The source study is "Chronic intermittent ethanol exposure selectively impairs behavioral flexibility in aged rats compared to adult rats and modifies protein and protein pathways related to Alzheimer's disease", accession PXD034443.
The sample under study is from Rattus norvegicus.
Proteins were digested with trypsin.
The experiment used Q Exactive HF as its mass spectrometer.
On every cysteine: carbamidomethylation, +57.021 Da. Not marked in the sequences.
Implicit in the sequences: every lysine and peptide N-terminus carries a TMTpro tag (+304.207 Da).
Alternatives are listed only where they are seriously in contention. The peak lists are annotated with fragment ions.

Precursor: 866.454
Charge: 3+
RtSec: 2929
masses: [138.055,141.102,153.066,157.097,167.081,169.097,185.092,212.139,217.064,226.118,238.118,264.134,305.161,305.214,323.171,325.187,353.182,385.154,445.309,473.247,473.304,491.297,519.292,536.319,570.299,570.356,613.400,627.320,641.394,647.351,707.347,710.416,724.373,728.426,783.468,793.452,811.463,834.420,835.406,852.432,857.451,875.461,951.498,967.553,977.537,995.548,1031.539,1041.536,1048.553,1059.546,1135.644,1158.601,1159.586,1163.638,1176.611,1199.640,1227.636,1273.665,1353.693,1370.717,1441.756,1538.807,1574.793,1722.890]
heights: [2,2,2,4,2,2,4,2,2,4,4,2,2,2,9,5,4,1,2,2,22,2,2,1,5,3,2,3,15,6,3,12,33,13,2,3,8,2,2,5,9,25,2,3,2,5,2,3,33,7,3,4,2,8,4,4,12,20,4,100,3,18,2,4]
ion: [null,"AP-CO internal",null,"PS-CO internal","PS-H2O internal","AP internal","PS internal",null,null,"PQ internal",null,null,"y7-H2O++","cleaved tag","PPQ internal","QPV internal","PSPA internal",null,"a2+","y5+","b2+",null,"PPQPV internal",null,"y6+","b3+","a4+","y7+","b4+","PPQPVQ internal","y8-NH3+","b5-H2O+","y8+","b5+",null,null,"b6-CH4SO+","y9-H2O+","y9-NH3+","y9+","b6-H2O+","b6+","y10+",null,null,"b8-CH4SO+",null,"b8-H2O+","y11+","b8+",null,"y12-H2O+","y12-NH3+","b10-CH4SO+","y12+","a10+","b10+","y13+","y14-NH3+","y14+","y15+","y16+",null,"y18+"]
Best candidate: PAPASM[+15.9949]PSPAPPQPVQPGPPGGSR
Assignment confidence: secure
Mods: oxidation on M6 | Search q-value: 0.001 | From protein: Rabphilin-3A (Rph3a, P47709) | Location: 280-303 | Species: Rattus norvegicus | Measured neutral mass: 2596.340 Da | Order taken from the database: P1-A2, P7-S8, P20-R24